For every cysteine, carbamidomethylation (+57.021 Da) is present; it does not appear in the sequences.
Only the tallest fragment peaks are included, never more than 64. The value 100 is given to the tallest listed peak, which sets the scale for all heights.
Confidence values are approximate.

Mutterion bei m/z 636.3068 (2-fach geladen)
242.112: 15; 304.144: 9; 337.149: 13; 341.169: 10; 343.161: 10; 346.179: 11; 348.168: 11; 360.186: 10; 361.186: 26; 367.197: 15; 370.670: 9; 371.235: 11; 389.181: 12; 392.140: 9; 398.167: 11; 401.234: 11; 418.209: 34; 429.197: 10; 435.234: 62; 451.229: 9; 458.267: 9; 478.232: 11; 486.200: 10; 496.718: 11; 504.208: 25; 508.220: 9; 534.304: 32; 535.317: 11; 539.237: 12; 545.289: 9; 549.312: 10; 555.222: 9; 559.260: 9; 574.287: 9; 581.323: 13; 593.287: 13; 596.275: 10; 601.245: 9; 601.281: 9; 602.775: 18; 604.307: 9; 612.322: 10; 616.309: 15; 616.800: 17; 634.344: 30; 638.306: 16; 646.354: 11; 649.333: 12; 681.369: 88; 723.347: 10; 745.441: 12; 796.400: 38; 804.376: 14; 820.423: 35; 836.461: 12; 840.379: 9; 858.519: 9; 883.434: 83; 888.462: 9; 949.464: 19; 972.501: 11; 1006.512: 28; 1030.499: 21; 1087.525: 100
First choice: SPGFSDFVPYR [0.99]
Modifications: none; Formula: C60H82N14O17; Precursor error: +0.6 ppm; Intensity explained: 46%; Observed mass: 1270.599 Da; Stretches of unproven order: S1-P2, P9-R11
Assignments: 435.23: y3, 534.30: y4, 681.37: y5, 796.40: y6, 883.43: y7, 1030.50: y8, 1087.53: y9, 242.11: b3, 389.18: b4, 418.21: y3-17, 361.19: a4, 504.21: PGFSD internal

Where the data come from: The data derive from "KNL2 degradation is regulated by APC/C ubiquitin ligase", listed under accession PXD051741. Taxonomy: Arabidopsis thaliana. Conditions of this sample: extract: IgG bead affinity purification, in-gel tryptic digest. Protein cleavage by trypsin. Note that the instrument was maXis.